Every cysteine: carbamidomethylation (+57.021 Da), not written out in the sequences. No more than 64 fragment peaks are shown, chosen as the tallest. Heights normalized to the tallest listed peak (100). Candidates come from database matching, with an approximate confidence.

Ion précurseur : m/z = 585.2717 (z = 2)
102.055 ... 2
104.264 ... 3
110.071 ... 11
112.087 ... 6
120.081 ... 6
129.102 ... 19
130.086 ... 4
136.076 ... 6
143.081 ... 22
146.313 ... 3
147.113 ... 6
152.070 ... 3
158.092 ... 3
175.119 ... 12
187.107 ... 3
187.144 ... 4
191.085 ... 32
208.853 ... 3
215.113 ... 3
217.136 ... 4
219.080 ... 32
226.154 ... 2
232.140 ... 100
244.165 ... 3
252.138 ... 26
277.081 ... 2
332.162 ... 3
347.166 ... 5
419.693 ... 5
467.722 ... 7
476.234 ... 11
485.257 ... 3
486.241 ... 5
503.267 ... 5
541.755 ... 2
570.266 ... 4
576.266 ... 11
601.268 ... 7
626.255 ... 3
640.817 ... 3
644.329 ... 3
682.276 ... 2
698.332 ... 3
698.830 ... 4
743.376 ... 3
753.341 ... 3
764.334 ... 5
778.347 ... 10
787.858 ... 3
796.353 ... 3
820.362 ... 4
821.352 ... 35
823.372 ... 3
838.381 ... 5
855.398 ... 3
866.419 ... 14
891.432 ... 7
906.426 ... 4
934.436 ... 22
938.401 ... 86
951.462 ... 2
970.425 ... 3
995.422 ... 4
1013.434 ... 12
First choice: SMLGYDRDGR 99%
Calculated monoisotopic mass: 1168.5295 Da | Explained intensity: 67% | Bonds covered: 7 of 9 | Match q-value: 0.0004 | Taxon: Homo sapiens | Precursor neutral mass: 1168.529 Da | Order taken from the database: G4-D6
Annotated peaks:
102.055 ... 2 [unassigned]
104.264 ... 3 [unassigned]
110.071 ... 11 [unassigned]
112.087 ... 6 [immonium R-NH3]
120.081 ... 6 [unassigned]
129.102 ... 19 [unassigned]
130.086 ... 4 [unassigned]
136.076 ... 6 [immonium Y]
143.081 ... 22 [unassigned]
146.313 ... 3 [unassigned]
147.113 ... 6 [unassigned]
152.070 ... 3 [unassigned]
158.092 ... 3 [y(1)-NH3]
175.119 ... 12 [y(1)]
187.107 ... 3 [unassigned]
187.144 ... 4 [unassigned]
191.085 ... 32 [a(2)]
208.853 ... 3 [unassigned]
215.113 ... 3 [y(2)-NH3]
217.136 ... 4 [unassigned]
219.080 ... 32 [b(2)]
226.154 ... 2 [unassigned]
232.140 ... 100 [y(2)]
244.165 ... 3 [unassigned]
252.138 ... 26 [unassigned]
277.081 ... 2 [unassigned]
332.162 ... 3 [b(3)]
347.166 ... 5 [y(3)]
419.693 ... 5 [y(7)++]
467.722 ... 7 [y(8)-NH3++]
476.234 ... 11 [y(8)++]
485.257 ... 3 [y(4)-H2O]
486.241 ... 5 [y(4)-NH3]
503.267 ... 5 [y(4)]
541.755 ... 2 [y(9)++]
570.266 ... 4 [unassigned]
576.266 ... 11 [p-H2O++]
601.268 ... 7 [y(5)-NH3]
626.255 ... 3 [unassigned]
640.817 ... 3 [unassigned]
644.329 ... 3 [unassigned]
682.276 ... 2 [unassigned]
698.332 ... 3 [unassigned]
698.830 ... 4 [unassigned]
743.376 ... 3 [unassigned]
753.341 ... 3 [unassigned]
764.334 ... 5 [y(6)-NH3]
778.347 ... 10 [unassigned]
787.858 ... 3 [unassigned]
796.353 ... 3 [unassigned]
820.362 ... 4 [y(7)-H2O]
821.352 ... 35 [y(7)-NH3]
823.372 ... 3 [b(7)]
838.381 ... 5 [y(7)]
855.398 ... 3 [unassigned]
866.419 ... 14 [unassigned]
891.432 ... 7 [unassigned]
906.426 ... 4 [unassigned]
934.436 ... 22 [y(8)-NH3]
938.401 ... 86 [b(8)]
951.462 ... 2 [y(8)]
970.425 ... 3 [unassigned]
995.422 ... 4 [b(9)]
1013.434 ... 12 [unassigned]

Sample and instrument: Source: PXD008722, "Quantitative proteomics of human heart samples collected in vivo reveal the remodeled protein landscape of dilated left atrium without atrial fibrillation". Sampled organism(s): Homo sapiens. Recorded for this sample: material: right atrium biopsy; clinical group: mitral valve regurgitation; fraction: 11. Protease: trypsin. Spectra were recorded on Q Exactive using HCD fragmentation.